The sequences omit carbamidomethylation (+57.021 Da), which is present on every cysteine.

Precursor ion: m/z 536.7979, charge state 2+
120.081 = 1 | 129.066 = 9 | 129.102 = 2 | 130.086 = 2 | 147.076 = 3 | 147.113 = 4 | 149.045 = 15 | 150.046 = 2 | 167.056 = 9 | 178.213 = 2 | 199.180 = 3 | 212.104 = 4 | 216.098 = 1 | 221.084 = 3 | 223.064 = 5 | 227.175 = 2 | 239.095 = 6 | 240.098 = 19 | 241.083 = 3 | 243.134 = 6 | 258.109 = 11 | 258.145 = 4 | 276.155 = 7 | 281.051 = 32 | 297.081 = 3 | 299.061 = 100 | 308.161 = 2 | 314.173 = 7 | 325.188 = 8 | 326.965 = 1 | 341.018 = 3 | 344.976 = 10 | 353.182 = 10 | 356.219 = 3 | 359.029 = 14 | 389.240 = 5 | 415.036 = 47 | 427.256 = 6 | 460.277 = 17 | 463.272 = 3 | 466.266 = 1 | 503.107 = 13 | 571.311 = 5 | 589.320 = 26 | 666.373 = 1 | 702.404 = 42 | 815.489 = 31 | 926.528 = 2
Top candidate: EQILEALEK
How sure: 99%
PTMs: none; Chemical formula: C47H81N11O17; Theoretical neutral mass: 1071.5812 Da; Bond coverage: 7 of 8; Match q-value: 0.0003; Stretches of unproven order: E1-Q2
Peaks accounted for: 702.40 (y6), 815.49 (y7), 589.32 (y5), 240.10 (b2-H2O), 460.28 (y4), 258.11 (b2), 353.18 (b3-H2O), 276.16 (y2), 314.17 (LEA internal), 427.26 (ILEA internal), 389.24 (y3), 571.31 (y5-H2O), 147.11 (y1), 258.15 (y2-H2O), 241.08 (b2-NH3), 356.22 (ILE internal), 463.27 (y8-H2O 2+), 129.10 (y1-H2O), 926.53 (y8-NH3), 130.09 (y1-NH3), 466.27 (b4-H2O)

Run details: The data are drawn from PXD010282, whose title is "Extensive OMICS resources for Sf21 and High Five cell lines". Species in the dataset: Spodoptera frugiperda and Trichoplusia ni. Sample details: strain: High Five; material: cells; extract: tryptic peptides, high pH reversed-phase prefractionated; method: MaxQuant Andromeda peak list, HCD FTMS. The enzyme used for digestion was trypsin. The peak lists were processed by MaxQuant, which moves fragments of known charge to their 1+ m/z.